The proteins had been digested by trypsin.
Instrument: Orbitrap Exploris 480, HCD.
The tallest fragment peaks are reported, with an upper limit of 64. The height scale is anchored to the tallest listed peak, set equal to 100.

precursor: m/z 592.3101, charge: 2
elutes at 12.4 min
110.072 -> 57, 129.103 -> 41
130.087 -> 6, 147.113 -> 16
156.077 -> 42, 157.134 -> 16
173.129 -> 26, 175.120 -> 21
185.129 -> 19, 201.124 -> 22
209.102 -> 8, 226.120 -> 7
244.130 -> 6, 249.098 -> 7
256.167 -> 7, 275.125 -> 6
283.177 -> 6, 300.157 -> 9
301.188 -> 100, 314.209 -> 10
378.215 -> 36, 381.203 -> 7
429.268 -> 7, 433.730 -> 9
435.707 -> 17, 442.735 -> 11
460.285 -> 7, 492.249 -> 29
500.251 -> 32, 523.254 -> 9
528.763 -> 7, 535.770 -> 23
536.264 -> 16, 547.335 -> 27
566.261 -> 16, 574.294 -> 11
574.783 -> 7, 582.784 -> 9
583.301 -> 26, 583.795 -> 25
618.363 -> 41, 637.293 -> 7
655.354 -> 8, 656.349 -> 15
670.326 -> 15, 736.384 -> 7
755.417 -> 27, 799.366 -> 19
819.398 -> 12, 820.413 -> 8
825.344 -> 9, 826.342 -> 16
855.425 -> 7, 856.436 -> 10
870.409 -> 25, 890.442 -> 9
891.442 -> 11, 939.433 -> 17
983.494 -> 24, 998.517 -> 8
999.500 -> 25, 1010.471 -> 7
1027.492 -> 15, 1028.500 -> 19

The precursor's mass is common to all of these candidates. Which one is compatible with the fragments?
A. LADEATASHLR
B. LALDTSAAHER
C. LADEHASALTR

(C)

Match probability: 0.99
Peak annotations: [(175.120, "y1"), (460.285, "y4"), (618.363, "y6"), (755.417, "y7"), (378.215, "y7^2+"), (442.735, "y8^2+"), (999.500, "y9"), (500.251, "y9^2+"), (535.770, "y10^2+"), (185.129, "b2"), (300.157, "b3"), (566.261, "b5"), (637.293, "b6"), (433.730, "y8-H2O^2+"), (890.442, "b9-H2O"), (157.134, "a2"), (583.301, "parent-H2O^2+"), (583.795, "parent-NH3^2+"), (110.072, "imm(H)"), (891.442, "b9-H2O iso1")]